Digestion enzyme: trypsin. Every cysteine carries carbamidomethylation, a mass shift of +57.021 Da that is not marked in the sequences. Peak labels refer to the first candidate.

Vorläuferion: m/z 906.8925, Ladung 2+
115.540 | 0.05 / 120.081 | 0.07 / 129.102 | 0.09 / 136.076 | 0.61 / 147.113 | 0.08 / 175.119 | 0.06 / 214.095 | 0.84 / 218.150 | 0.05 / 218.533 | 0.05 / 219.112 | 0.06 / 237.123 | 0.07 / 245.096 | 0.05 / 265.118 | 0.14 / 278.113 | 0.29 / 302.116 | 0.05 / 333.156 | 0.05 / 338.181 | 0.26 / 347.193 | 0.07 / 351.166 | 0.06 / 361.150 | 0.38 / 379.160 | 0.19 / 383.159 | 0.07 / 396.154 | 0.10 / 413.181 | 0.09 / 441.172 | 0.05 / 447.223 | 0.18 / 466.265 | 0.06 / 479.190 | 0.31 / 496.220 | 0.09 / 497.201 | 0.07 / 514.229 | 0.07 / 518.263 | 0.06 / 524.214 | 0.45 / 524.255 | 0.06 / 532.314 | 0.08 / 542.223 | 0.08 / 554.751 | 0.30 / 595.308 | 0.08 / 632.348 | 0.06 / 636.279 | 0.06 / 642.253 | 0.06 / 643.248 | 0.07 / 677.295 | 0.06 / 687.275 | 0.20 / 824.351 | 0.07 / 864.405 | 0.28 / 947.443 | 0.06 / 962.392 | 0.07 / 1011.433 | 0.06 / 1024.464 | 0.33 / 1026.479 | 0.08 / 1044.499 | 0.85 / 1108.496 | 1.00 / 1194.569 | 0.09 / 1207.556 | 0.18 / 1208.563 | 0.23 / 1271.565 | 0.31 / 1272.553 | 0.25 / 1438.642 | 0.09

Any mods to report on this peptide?
Modified: yes (oxidation on M8).

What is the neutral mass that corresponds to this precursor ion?
Computed: 1811.770 Da. Method: (m/z − 1.00728) × 2.

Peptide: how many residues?
Residues: 16.

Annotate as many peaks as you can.
y1	147.113
y2	218.150
y4	466.265
y5	595.308
y8	864.405
y9	1011.433
y10	1108.496
y10^2	554.751
y11	1271.565
y11^2	636.279
b3	278.113
b4	379.160
b5	542.223
y1-H2O	129.102
y9-CH4SO	947.443
y10-CH4SO	1044.499
y11-CH4SO	1207.556
b4-H2O	361.150
b5-H2O	524.214
b6-H2O	687.275
a4	351.166
a5	514.229
YT-CO internal	237.123
PM(+15.99) internal	245.096
YT internal	265.118
PM(+15.99)G internal	302.116
immonium F	120.081
immonium Y	136.076
y11-CH4SO+i	1208.563

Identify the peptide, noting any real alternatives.
GGYTYYPM(+15.99)GPDEFTAK
How sure: very strong

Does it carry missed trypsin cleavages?
None present.